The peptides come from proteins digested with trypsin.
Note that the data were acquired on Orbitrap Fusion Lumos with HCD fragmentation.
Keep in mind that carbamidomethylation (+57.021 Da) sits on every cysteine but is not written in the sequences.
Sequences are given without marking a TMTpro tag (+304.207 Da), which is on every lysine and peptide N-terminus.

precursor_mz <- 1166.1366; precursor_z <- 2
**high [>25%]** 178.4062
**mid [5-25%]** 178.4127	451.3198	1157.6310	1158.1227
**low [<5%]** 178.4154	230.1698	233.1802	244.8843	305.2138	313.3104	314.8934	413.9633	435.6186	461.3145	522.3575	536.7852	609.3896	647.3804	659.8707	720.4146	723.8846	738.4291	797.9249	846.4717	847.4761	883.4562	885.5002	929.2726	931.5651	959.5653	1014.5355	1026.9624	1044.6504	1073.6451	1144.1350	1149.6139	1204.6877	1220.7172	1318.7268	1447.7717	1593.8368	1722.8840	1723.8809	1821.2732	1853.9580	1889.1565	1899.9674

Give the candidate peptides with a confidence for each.
RGEAQLLMNEFESAK
How sure: confident

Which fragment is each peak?
tag ion (305.21); y1+ (451.32); b1+ (461.31); y2+ (522.36); y3+ (609.39); b3+ (647.38); y4-H2O+ (720.41); b10++ (723.88); y4+ (738.43); b5+ (846.47); y5+ (885.50); a6+ (931.57); b6+ (959.57); y6+ (1014.54); precursor-NH3++ (1157.63); precursor-NH3++ isotope (1158.12); b11+ (1593.84); b12+ (1722.88); b12+ isotope (1723.88)

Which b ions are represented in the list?
b1, b3, b5, b6, b10, b11 and b12.